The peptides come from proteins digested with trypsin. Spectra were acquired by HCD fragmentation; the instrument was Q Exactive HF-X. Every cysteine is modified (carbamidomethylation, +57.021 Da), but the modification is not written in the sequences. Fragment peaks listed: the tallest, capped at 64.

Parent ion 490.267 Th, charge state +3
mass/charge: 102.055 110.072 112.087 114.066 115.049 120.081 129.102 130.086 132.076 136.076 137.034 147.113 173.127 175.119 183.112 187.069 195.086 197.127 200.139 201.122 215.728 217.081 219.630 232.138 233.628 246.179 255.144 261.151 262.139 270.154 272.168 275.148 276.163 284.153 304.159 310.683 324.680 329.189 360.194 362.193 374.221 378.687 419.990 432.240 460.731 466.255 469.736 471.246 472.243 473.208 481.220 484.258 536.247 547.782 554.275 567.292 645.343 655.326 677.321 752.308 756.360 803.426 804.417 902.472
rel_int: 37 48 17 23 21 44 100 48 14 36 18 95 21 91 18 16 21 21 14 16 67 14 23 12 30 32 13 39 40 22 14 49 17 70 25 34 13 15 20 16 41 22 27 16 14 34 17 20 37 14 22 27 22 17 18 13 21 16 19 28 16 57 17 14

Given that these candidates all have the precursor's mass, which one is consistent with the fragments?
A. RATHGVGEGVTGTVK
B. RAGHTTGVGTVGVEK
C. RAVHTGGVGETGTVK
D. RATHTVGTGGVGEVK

Option D. Matched b and y ion counts: 6 for A, 5 for B, 2 for C and 12 for D.

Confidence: firm, 99%
Explained peaks: 147.113 [y(1)], 246.179 [y(2)], 432.240 [y(4)], 645.343 [y(7)], 803.426 [y(9)], 902.472 [y(10)], 329.189 [b(3)], 466.255 [b(4)], 233.628 [b(4)^2], 567.292 [b(5)], 284.153 [b(5)^2], 362.193 [b(7)^2], 469.736 [b(10)^2], 547.782 [b(12)^2], 129.102 [y(1)-H2O], 130.086 [y(1)-NH3], 275.148 [b(5)-H2O^2], 324.680 [b(6)-H2O^2], 460.731 [b(10)-H2O^2], 484.258 [precursor-H2O^3], 102.055 [imm. E], 110.072 [imm. H], 112.087 [imm. R-NH3]